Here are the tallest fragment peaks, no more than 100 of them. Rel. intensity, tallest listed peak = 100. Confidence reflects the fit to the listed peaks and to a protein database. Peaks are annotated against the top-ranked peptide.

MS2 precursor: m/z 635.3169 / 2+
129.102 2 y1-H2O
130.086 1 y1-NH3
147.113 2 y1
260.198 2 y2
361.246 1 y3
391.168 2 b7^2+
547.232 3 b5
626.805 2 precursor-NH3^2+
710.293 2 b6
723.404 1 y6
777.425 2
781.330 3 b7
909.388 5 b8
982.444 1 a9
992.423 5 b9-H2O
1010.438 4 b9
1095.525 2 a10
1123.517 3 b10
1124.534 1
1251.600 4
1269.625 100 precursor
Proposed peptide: RSMGDYAQTLK [99%]
Modified residues: none; Molecular formula: C53H88N16O18S; Calculated monoisotopic mass: 1268.6183 Da; Protein: Transmembrane protein 209 (TMEM209, Q96SK2); Location: 277-287; Measured neutral mass: 1268.619 Da

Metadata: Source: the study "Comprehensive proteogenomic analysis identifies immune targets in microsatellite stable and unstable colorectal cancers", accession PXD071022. organism=Homo sapiens. Experimental condition: material: primary tumor tissue (colon); clinical group: colorectal adenocarcinoma; extract: HLA class I peptides (W6/32 immunoprecipitation). No protease step here; the peptides were measured undigested. Measurements were performed with Orbitrap Ascend as the instrument.